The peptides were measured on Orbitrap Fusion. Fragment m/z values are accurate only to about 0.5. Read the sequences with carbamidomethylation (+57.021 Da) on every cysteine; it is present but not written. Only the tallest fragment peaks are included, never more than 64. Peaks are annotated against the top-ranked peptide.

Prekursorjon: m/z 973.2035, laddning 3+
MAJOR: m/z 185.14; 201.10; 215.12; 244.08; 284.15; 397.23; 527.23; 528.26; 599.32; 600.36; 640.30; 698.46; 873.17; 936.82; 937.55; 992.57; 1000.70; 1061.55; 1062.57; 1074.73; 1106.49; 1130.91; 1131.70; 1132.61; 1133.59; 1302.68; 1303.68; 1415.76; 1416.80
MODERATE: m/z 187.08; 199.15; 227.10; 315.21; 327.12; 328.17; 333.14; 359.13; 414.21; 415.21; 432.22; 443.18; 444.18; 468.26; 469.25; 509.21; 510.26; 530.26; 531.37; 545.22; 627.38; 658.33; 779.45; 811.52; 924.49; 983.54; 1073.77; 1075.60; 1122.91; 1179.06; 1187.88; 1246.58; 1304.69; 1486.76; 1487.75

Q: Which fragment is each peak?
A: 199.15 y3++; 201.10 b2; 284.15 y2; 397.23 y3; 444.18 b4; 468.26 y4; 527.23 b5-H2O; 531.37 y9++; 545.22 b5; 599.32 y5; 640.30 b6-H2O; 658.33 b6; 698.46 y6; 779.45 y15++; 811.52 y7; 924.49 y8; 936.82 y19++; 1000.70 y20++; 1061.55 y9; 1062.57 y9 13C; 1130.91 y22++; 1132.61 y10; 1133.59 y10 13C; 1302.68 y12; 1303.68 y12 13C; 1415.76 y13; 1416.80 y13 13C; 1486.76 y14

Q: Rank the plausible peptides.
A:
1) LSDQTILFQGAGEAALGIAHLIVMALEK(+8.01): 99%

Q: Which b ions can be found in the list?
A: b2, b4, b5 and b6.

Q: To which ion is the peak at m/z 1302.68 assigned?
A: The peak at m/z 1302.68 comes from y12, that is, the last 12 residues (GIAHLIVMALEK), charge 1+.

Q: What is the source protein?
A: NADP-dependent malic enzyme (ME1, P48163), residues 292 to 319.

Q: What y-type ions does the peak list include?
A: y2, y3, y4, y5, y6, y7, y8, y9, y10, y12, y13, y14, y15, y19, y20 and y22.